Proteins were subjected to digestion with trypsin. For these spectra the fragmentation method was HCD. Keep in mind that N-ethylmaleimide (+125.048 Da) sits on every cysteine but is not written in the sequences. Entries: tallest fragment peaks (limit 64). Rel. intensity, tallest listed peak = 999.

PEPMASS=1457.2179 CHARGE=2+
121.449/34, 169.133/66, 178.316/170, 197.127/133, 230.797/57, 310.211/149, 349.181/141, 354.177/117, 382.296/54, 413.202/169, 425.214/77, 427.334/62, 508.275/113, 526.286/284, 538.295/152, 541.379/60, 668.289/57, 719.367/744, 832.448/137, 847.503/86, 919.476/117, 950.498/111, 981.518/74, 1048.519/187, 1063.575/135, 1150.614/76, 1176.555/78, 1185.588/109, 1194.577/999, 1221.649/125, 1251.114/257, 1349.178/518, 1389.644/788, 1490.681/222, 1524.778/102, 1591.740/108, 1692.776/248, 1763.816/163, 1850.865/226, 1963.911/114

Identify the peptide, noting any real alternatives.
SEPVLPQQALSATTTPEDESLPSSVSSR, probability 0.99

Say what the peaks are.
| m/z | ion |
|---|---|
| 169.133 | int(PV-CO) |
| 197.127 | int(PV) |
| 310.211 | int(PVL) |
| 349.181 | y3+ |
| 354.177 | int(PQQ) |
| 413.202 | b4+ |
| 425.214 | int(PQQA) |
| 508.275 | b5-H2O+ |
| 526.286 | b5+ |
| 538.295 | int(PQQAL) |
| 719.367 | y7+ |
| 832.448 | y8+ |
| 919.476 | y9+ |
| 950.498 | b9+ |
| 1048.519 | y10+ |
| 1063.575 | b10+ |
| 1150.614 | b11+ |
| 1185.588 | y23-H2O++ |
| 1194.577 | y23++ |
| 1221.649 | b12+ |
| 1251.114 | y24++ |
| 1349.178 | y26++ |
| 1389.644 | y13+ |
| 1490.681 | y14+ |
| 1524.778 | b15+ |
| 1591.740 | y15+ |
| 1692.776 | y16+ |
| 1763.816 | y17+ |
| 1850.865 | y18+ |
| 1963.911 | y19+ |

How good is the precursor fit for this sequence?
The deviation from the calculated m/z of 1457.2198 is -1.3 ppm.

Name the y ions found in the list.
y3, y7, y8, y9, y10, y13, y14, y15, y16, y17, y18, y19, y23, y24 and y26.